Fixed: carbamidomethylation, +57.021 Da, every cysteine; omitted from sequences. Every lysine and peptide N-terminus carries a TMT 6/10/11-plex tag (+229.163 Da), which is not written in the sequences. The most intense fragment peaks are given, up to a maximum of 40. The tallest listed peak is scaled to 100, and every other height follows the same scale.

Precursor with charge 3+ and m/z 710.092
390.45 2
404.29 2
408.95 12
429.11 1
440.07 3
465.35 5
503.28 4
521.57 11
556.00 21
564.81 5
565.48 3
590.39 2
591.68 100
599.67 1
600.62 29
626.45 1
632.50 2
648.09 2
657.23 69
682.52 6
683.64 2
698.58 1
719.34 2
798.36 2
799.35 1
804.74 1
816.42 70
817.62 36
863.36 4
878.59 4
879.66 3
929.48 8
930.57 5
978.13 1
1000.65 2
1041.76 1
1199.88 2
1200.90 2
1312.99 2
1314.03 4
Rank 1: LIILPVYSALPSEVQTR
Match confidence: 99%
Mods: only the fixed ones
Formula: C96[13C]4H167N22[15N]O27
Calculated monoisotopic mass: 2127.2506 Da
Bond coverage: 8 of 16
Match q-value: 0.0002
Organism: Paratrimastix pyriformis
Precursor neutral mass: 2127.254 Da
Order not shown by the fragments: L1-L4, P5-V6, S12-E13, V14-R17
Ions assigned:
503.28 → y4
719.34 → y6
816.42 → y7
408.95 → y7++
929.48 → y8
465.35 → y8++
682.52 → b4
878.59 → b6
521.57 → b7++
564.81 → b8++
1199.88 → b9
600.62 → b9++
1312.99 → b10
657.23 → b10++
556.00 → b8-H2O++
591.68 → b9-H2O++
683.64 → b4 isotope
817.62 → y7 isotope
930.57 → y8 isotope

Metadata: This sample is of Paratrimastix pyriformis origin. Recorded for this sample: material: cells; tmt channels: differential centrifugation subcellular fractions (LOPIT). The peptides come from proteins digested with trypsin. Mass spectrometer Orbitrap Fusion, fragmentation CID. Fragment tolerance: 0.5 m/z.